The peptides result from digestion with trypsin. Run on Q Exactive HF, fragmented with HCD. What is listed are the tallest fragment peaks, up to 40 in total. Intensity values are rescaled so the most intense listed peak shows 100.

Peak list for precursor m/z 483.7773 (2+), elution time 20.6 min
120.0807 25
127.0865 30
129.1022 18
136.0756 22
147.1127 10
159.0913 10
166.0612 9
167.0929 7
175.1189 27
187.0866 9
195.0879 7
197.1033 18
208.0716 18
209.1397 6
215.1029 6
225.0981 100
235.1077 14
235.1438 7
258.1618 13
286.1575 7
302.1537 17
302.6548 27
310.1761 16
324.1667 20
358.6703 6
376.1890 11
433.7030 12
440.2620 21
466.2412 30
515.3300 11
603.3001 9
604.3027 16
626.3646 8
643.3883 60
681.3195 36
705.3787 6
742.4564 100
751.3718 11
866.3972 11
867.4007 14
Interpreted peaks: 175.1189 y1 +R; 515.3300 y4 +QVL; 643.3883 y5 +Q; 742.4564 y6 +V; 440.2620 y7++ +H; 225.0981 b2 +SH; 324.1667 b3 +V; 626.3646 y5-NH3; 197.1033 a2
Top candidate: SHVQQVLR
Probability: 0.99
Alternative assignments: none found
Mods: none
Formula: C41H71N15O12
Calculated mass: 965.5407 Da
Matched intensity: 45%
Bonds covered: 5 of 7
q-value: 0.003
Neutral mass: 965.540 Da
Residues whose order the peaks leave open: Q5-L7